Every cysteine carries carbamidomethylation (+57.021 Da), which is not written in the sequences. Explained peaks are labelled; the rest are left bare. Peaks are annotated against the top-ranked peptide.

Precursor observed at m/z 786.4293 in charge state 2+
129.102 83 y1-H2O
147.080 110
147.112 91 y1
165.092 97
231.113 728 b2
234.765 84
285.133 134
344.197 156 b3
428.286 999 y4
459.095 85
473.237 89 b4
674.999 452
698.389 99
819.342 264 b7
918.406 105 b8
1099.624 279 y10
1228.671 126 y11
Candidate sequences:
1) [+26.0157]-FGLEGCEVLIPALK [probable]
Error: +0.7 ppm; Matched intensity: 73%; Backbone bonds with an ion: 7 of 13; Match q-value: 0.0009; Observed mass: 1570.844 Da; Order not shown by the fragments: F1-G2, G5-E7, P11-L13

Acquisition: The study's record names Homo sapiens and Mus musculus. Sample details: strain: hiPSC-derived induced neurons; material: induced neurons; time: 3 weeks; extract: postsynaptic density fraction. Enzyme used for proteolysis: trypsin. For these measurements the instrument was Q Exactive and fragmentation was done by HCD.